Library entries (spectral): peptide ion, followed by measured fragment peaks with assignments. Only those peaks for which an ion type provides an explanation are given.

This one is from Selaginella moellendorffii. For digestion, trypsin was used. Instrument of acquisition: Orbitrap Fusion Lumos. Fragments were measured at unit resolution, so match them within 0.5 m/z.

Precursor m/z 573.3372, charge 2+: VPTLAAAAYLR
<pre>
383.42 0.17 a4,
411.46 0.12 b4,
451.47 0.12 y3,
454.43 0.07 a5,
464.43 0.07 b5-H2O,
482.50 0.14 b5,
522.44 0.21 y4,
524.06 1.00 y10²⁺,
535.41 0.11 b6-H2O,
553.44 0.14 b6,
564.29 0.75 precursor-H2O²⁺,
593.47 0.36 y5,
594.42 0.09 y5 iso1,
664.55 0.52 y6,
665.50 0.28 y6 iso1,
717.57 0.07 y7-H2O,
735.56 0.75 y7,
736.65 0.35 y7 iso1,
848.71 0.20 y8,
849.70 0.12 y8 iso1,
949.79 0.34 y9,
950.81 0.15 y9 iso1
</pre>
Estimated probability: 0.99

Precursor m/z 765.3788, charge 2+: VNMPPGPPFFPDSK
<pre>
446.49 0.06 y4,
539.54 0.18 b5,
540.52 0.06 b5 iso1,
593.64 1.00 y5 or y11²⁺,
658.96 0.24 y12²⁺,
723.51 0.16 y6-NH3,
756.72 0.16 precursor-H2O²⁺,
934.66 0.07 y8,
935.78 0.03 y8 iso1,
937.78 0.04 b9,
1067.75 0.03 b10-NH3,
1084.78 0.14 b10,
1085.77 0.04 b10 iso1,
1088.82 0.13 y10,
1089.81 0.06 y10 iso1,
1185.85 0.29 y11,
1186.85 0.12 y11 iso1
</pre>
Estimated probability: 0.95